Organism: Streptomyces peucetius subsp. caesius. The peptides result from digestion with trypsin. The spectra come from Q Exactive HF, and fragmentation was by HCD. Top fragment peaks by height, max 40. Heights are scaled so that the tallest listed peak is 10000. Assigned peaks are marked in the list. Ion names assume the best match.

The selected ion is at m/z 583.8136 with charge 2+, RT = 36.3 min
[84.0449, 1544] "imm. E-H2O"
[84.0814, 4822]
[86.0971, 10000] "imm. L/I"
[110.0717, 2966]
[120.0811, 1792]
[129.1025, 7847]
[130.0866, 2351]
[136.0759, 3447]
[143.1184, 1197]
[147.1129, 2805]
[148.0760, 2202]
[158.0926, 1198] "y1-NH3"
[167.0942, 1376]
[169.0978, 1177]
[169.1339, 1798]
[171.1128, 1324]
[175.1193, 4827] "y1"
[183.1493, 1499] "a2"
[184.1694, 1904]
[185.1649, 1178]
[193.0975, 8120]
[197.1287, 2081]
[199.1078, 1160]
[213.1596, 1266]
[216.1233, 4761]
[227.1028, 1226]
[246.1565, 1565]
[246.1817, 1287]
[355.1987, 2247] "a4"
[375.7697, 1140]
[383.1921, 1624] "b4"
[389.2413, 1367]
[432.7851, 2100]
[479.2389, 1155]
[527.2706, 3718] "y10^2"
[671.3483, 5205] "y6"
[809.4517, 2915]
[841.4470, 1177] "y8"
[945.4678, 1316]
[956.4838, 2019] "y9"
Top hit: IPN(+0.98)GLPGVENR (confidence 99%)
Mods: deamidation on N3 | Share of listed intensity explained: 33% | Cleavages seen: 6 of 10 | Protein: Dihydropyrimidinase (hydA, A0ABY6IEL8) | Protein positions: 341-351 | Taxon: Streptomyces peucetius | Stretches of unproven order: P6-N10